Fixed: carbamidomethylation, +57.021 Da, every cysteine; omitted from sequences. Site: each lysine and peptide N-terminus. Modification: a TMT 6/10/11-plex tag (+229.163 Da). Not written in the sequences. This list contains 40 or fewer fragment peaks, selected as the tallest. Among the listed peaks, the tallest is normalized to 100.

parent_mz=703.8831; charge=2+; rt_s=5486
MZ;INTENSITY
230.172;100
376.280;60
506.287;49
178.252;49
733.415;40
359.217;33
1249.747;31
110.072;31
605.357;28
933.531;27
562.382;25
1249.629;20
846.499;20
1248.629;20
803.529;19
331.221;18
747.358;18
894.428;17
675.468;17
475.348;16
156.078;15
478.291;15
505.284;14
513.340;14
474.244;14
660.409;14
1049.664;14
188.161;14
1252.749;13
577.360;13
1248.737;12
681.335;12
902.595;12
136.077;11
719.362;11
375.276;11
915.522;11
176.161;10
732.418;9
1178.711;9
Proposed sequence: EDSWFHK (high, 99%)
Theoretical neutral mass: 1405.7396 Da | Mass error: +8.6 ppm | Share of listed intensity explained: 43% | Backbone bonds with an ion: 6 of 6 | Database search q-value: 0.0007 | Order not fixed by the main ion series: none
Annotated peaks:
110.07: imm(H)
230.17: intact tag
331.22: a1+
359.22: b1+
376.28: y1+
474.24: b2+
513.34: y2+
660.41: y3+
719.36: a4+
747.36: b4+
846.50: y4+
894.43: b5+
933.53: y5+
Another precursor seems to contribute: EFVQLSVK, 2+, precursor 704.44. Ions: y2+ 475.35, b2+ 506.29, y3+ 562.38, b3+ 605.36, y4+ 675.47, b4+ 733.42, y5+ 803.53, y6+ 902.60, y7+ 1049.66

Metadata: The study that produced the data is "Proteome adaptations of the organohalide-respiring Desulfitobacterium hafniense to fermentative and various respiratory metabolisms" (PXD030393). Sample species: Desulfitobacterium hafniense DCB-2. The sample: strain: DCB-2; material: cells; extract: OFF-Gel peptide fraction; fraction: 05. Proteins were subjected to digestion with trypsin. How were the spectra acquired? On Orbitrap Fusion Lumos, using HCD.